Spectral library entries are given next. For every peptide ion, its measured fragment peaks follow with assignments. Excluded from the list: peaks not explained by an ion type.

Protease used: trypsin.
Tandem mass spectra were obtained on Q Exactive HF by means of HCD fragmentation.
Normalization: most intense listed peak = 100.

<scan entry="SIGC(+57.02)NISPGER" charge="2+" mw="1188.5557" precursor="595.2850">
<mz>133.0430 173.1283 175.1188 201.1233 218.0587 275.0801 332.1006 441.2074 458.2352 545.2671 658.3517 772.3942 932.4305 989.4465</mz>
<height>6.3 100.0 21.9 23.1 12.3 5.1 10.0 10.4 36.1 65.2 21.4 33.0 7.9 68.5</height>
<ion>"imm(C(cam))" "a2" "y1" "b2" "int GC(+57.02)" "int C(+57.02)N" "int GC(+57.02)N" "y4-NH3" "y4" "y5" "y6" "y7" "y8" "y9"</ion>
</scan>
Chance of being right: 0.99

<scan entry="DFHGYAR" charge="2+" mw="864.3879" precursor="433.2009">
<mz>110.0715 112.0872 120.0809 136.0756 158.0923 175.1187 195.0873 221.0905 229.1291 235.1073 246.1569 285.1338 302.1530 375.6870 382.1501 400.1588 409.2184 449.2137 466.2403 603.2972</mz>
<height>100.0 4.4 14.4 8.0 6.2 25.3 7.0 4.9 7.8 34.5 6.0 6.8 83.9 4.8 10.7 6.5 9.0 4.3 97.1 27.9</height>
<ion>"imm(H)" "imm(R-NH3)" "imm(F)" "imm(Y)" "y1-NH3" "y1" "int HG" "int GY" "y2-NH3" "a2" "y2" "int FH" "y5^2" "y6^2" "b3-H2O" "b3" "y3" "y4-NH3" "y4" "y5"</ion>
</scan>
Chance of being right: 0.99